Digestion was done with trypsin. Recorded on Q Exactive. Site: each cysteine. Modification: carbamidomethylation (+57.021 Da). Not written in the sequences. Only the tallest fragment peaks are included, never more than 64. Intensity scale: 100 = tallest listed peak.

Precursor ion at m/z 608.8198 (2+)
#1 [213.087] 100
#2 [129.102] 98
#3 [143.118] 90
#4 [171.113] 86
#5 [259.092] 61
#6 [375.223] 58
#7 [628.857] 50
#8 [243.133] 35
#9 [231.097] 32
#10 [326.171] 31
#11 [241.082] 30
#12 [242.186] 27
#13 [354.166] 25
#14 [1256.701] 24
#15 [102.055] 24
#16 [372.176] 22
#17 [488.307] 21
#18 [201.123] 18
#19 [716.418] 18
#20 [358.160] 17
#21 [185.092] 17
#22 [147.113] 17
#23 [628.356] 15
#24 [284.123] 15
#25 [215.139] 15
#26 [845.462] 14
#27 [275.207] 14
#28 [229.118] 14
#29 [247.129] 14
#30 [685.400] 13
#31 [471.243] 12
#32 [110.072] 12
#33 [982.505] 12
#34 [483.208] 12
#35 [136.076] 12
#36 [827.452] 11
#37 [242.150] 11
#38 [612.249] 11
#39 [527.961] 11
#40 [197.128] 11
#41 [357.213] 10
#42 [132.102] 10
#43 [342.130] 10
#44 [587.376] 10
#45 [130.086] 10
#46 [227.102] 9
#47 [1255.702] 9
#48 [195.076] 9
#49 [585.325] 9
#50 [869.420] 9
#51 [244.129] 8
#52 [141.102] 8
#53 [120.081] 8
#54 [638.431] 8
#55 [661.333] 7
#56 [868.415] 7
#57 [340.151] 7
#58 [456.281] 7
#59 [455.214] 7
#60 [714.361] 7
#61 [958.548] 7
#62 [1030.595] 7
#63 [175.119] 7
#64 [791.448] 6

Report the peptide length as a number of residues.
Its length is 10 residues.

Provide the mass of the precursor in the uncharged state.
1215.625 Da, where the mass equals 2 times (m/z − 1.00728).

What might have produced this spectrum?
EELEEVIKDI [confident]

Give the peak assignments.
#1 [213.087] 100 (?)
#2 [129.102] 98 (?)
#3 [143.118] 90 (?)
#4 [171.113] 86 (?)
#5 [259.092] 61 (b2)
#6 [375.223] 58 (y3)
#7 [628.857] 50 (?)
#8 [243.133] 35 (?)
#9 [231.097] 32 (a2)
#10 [326.171] 31 (?)
#11 [241.082] 30 (b2-H2O)
#12 [242.186] 27 (?)
#13 [354.166] 25 (b3-H2O)
#14 [1256.701] 24 (?)
#15 [102.055] 24 (a1)
#16 [372.176] 22 (b3)
#17 [488.307] 21 (y4)
#18 [201.123] 18 (?)
#19 [716.418] 18 (y6)
#20 [358.160] 17 (int EEV)
#21 [185.092] 17 (?)
#22 [147.113] 17 (?)
#23 [628.356] 15 (?)
#24 [284.123] 15 (?)
#25 [215.139] 15 (?)
#26 [845.462] 14 (y7)
#27 [275.207] 14 (?)
#28 [229.118] 14 (y2-H2O)
#29 [247.129] 14 (y2)
#30 [685.400] 13 (?)
#31 [471.243] 12 (int LEEV)
#32 [110.072] 12 (?)
#33 [982.505] 12 (?)
#34 [483.208] 12 (b4-H2O)
#35 [136.076] 12 (?)
#36 [827.452] 11 (y7-H2O)
#37 [242.150] 11 (?)
#38 [612.249] 11 (b5-H2O)
#39 [527.961] 11 (?)
#40 [197.128] 11 (?)
#41 [357.213] 10 (y3-H2O)
#42 [132.102] 10 (y1)
#43 [342.130] 10 (?)
#44 [587.376] 10 (y5)
#45 [130.086] 10 (?)
#46 [227.102] 9 (?)
#47 [1255.702] 9 (?)
#48 [195.076] 9 (?)
#49 [585.325] 9 (?)
#50 [869.420] 9 (?)
#51 [244.129] 8 (?)
#52 [141.102] 8 (?)
#53 [120.081] 8 (?)
#54 [638.431] 8 (?)
#55 [661.333] 7 (?)
#56 [868.415] 7 (?)
#57 [340.151] 7 (int EEV-H2O)
#58 [456.281] 7 (int VIKD)
#59 [455.214] 7 (?)
#60 [714.361] 7 (?)
#61 [958.548] 7 (y8)
#62 [1030.595] 7 (?)
#63 [175.119] 7 (?)
#64 [791.448] 6 (?)

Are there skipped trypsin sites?
Missed sites: 1, after K8.

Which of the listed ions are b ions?
b2 and b3.

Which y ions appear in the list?
y1, y2, y3, y4, y5, y6, y7 and y8.

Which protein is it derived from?
Proteasome subunit alpha type-5 (PSMA5, P28066), residues 232 to 241.